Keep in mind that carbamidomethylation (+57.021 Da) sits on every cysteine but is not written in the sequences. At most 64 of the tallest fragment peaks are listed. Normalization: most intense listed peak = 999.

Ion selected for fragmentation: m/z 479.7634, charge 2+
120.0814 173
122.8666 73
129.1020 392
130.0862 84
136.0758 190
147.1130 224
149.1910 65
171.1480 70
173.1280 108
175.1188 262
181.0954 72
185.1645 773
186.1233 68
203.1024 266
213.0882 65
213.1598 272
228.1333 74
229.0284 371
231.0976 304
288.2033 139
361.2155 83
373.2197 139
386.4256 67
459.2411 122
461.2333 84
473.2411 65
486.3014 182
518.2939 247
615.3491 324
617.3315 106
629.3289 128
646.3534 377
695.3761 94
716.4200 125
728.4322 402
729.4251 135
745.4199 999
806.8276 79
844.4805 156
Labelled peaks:
- 175.1188: y1
- 203.1024: a2
- 213.0882: b2-H2O
- 231.0976: b2
- 373.2197: y3
- 486.3014: y4
- 615.3491: y5
- 728.4322: y6
Assignment: TELEITPR (99%)
Calculated monoisotopic mass: 957.5131 Da | Precursor error: -0.9 ppm | Matched intensity: 24% | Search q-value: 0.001 | Taxon: Homo sapiens | Neutral mass: 957.512 Da

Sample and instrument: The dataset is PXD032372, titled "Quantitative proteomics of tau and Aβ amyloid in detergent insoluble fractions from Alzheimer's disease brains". Sampled organism(s): Homo sapiens. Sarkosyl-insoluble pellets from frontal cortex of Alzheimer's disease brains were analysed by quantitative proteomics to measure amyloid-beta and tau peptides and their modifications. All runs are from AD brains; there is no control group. Experimental condition: material: frontal cortex; clinical group: Alzheimer's disease. Digestion: trypsin. Tandem mass spectra were obtained on Orbitrap Eclipse by means of HCD fragmentation.